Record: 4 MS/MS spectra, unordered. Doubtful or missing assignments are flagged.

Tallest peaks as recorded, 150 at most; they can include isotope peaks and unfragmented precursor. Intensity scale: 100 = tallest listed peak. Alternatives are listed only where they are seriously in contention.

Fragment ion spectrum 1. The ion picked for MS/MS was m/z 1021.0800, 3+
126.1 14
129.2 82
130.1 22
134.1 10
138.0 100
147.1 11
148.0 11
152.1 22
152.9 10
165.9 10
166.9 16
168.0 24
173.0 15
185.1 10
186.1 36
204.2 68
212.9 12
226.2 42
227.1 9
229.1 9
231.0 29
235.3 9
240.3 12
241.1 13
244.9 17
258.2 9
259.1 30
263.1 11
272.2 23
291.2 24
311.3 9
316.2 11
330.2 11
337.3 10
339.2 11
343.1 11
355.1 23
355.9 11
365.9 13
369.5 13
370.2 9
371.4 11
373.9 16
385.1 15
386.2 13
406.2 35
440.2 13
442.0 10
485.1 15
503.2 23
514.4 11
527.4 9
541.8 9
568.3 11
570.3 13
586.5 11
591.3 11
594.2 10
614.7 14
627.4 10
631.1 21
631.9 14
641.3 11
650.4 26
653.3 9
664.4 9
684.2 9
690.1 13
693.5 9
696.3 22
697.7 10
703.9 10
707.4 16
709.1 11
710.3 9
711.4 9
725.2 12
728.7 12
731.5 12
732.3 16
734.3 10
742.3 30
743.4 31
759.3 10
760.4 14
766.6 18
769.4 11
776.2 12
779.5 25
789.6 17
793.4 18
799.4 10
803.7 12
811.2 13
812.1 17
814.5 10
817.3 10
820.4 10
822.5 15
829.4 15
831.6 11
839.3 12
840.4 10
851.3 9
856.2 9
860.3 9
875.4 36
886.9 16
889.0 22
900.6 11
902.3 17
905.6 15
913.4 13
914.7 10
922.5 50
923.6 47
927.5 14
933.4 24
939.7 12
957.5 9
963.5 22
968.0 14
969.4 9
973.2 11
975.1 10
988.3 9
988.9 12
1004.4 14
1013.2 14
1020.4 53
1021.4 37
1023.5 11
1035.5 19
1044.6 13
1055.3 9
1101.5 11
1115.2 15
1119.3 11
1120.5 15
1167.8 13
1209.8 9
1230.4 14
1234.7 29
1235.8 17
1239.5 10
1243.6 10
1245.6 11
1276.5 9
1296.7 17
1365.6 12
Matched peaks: no ion series assigned
Ranking: not identified

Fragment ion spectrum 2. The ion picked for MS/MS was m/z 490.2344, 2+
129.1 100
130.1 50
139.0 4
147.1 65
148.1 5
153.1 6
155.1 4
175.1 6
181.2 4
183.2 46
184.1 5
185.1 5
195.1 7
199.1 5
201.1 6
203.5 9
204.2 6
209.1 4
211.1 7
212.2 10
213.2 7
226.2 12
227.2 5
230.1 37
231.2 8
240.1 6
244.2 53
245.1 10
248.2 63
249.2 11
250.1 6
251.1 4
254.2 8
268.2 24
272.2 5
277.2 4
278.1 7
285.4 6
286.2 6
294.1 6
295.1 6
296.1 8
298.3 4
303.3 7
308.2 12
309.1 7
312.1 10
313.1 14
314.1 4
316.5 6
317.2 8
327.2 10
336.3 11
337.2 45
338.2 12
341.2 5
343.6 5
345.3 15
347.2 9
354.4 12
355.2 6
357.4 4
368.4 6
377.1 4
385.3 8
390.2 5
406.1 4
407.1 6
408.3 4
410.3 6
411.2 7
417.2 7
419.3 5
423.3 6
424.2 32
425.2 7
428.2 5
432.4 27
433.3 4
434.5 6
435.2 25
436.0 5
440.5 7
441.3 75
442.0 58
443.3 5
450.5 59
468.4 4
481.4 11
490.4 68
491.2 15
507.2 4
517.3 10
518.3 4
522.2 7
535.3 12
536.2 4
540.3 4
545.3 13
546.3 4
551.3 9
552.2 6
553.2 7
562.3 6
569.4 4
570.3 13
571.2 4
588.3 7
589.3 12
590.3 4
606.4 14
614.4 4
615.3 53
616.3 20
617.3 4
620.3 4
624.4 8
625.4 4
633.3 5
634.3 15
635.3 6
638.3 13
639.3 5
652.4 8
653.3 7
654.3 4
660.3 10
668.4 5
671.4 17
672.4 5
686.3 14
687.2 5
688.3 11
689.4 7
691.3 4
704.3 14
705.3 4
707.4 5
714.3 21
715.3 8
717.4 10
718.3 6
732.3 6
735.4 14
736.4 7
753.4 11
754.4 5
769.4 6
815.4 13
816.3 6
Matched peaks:
147.1 → y1
615.3 → y5
308.2 → y5²⁺
714.3 → y6
129.1 → y1-H2O
303.3 → y3-H3PO4
517.3 → y5-H3PO4
753.4 → y7-H3PO4
248.2 → b2-H2O
347.2 → b3-H2O
735.4 → b7-H3PO4
815.4 → b7-H2O
337.2 → a3
441.3 → prec-H3PO4²⁺
481.4 → prec-H2O²⁺
518.3 → y5-H3PO4 M+1
715.3 → y6 M+1
736.4 → b7-H3PO4 M+1
754.4 → y7-H3PO4 M+1
Ranking:
  QHVTLSS[Phospho]K (prob. 0.75)
  QHVTLS[Phospho]SK (prob. 0.20)
  QHVT[Phospho]LSSK (prob. 0.05)
Too few site-determining ions to place the modification firmly.

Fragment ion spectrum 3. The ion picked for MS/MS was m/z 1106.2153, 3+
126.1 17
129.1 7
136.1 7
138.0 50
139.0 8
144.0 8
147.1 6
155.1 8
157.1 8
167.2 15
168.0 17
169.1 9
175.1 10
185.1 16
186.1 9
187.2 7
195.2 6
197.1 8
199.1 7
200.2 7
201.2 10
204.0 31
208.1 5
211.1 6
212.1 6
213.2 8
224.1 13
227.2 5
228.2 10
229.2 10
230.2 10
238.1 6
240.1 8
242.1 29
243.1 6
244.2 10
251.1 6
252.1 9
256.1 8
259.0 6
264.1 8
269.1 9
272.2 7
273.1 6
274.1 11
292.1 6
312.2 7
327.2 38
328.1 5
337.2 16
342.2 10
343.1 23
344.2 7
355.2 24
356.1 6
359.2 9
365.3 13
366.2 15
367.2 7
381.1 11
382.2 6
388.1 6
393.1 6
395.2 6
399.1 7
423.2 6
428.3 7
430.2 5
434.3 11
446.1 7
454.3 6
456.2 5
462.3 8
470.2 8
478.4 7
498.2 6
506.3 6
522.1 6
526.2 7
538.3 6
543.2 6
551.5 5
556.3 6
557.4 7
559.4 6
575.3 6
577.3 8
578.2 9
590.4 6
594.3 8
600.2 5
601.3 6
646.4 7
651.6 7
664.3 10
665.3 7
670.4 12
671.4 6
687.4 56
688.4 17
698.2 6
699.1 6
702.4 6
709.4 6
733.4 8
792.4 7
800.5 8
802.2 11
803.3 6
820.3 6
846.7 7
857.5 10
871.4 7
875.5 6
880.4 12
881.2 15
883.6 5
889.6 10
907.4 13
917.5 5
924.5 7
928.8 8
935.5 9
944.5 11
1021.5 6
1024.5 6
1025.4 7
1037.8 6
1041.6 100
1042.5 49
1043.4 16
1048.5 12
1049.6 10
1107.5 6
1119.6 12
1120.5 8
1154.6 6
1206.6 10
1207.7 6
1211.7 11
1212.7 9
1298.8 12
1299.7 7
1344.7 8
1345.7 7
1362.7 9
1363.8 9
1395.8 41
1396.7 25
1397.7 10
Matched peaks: no ion series assigned
Ranking: not identified

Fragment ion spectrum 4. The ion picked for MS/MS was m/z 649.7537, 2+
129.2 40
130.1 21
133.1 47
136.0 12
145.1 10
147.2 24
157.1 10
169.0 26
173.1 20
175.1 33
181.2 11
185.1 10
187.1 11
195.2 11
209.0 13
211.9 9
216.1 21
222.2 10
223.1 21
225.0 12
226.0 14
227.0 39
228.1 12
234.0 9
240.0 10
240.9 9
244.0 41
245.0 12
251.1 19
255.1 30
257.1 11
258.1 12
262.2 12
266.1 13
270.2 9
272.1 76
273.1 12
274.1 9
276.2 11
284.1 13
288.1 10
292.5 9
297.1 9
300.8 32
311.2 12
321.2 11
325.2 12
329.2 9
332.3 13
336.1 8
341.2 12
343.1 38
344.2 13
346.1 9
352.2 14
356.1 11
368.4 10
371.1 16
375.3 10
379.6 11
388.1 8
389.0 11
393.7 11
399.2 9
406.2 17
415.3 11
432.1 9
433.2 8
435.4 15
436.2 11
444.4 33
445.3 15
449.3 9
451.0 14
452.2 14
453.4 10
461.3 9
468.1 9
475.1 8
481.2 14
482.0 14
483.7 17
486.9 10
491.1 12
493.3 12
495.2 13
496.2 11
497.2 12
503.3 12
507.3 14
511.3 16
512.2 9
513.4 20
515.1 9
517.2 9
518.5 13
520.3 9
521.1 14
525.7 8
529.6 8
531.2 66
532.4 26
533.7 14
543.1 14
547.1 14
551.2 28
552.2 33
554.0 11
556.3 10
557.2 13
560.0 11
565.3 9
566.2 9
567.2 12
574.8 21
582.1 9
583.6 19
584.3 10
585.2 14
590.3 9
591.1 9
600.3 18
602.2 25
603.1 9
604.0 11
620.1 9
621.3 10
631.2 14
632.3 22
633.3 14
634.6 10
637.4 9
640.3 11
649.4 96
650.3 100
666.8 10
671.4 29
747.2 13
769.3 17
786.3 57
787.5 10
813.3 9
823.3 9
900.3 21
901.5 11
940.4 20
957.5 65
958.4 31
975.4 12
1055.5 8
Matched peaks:
175.1 → y1
272.1 → y2
343.1 → y3
444.4 → y4
531.2 → y5
602.2 → y6
769.3 → y7
244.0 → b2
325.2 → y3-H2O
671.4 → y7-H3PO4
786.3 → y8-H3PO4
227.0 → b2-NH3
284.1 → b3-NH3
216.1 → a2
532.4 → y5 M+1
603.1 → y6 M+1
787.5 → y8-H3PO4 M+1
Ranking:
  DQGNDS[Phospho]ASTAPR (prob. 0.95)
Modifications: phosphorylation on S6 | Elemental formula: C46H76N17O25P

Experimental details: Taxonomy: Mus musculus. The instrument was Orbitrap Fusion Lumos. Fragment masses are of low resolution, good to about 0.5 m/z.